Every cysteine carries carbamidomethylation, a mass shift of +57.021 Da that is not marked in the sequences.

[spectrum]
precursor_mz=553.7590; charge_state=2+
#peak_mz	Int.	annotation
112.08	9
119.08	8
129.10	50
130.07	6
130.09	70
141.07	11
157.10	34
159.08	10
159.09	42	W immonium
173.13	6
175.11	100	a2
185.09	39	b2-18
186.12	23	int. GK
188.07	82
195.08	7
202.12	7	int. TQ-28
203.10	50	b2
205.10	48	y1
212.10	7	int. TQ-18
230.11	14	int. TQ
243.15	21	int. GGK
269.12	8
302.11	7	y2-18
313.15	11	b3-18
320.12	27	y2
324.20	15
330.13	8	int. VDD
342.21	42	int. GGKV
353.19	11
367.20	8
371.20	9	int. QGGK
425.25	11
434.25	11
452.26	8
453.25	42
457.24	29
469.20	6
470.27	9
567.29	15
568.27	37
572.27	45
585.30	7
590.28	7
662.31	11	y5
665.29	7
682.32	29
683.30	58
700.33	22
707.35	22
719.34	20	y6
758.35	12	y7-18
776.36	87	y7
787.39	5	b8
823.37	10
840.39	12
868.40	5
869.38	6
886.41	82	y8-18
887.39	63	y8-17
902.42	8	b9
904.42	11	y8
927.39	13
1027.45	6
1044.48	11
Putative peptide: TTQGGKVDDW [99%]
Modifications: none
Chemical formula: C47H71N13O18
Mass error: -0.5 ppm
Backbone bonds with an ion: 6 of 9
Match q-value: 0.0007
Source protein: Small ribosomal subunit protein uS2 (rps-0, P46769)
Position in protein: 241-250

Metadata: The specimen is from Caenorhabditis elegans. Recorded for this sample: strain: syp-4::ha(ie29); gfp::cosa-1(meIs8); genotype: HA-tagged SYP-4, GFP-tagged COSA-1; material: meiotic nuclei from germline; time: young adult (48 hours after L1); medium: peptone-enriched nematode growth medium with E. coli OP50; treatment: bait: anti-HA antibody (SYP-4::HA); extract: anti-HA immunoprecipitation, in-gel digestion. Digestion: chymotrypsin.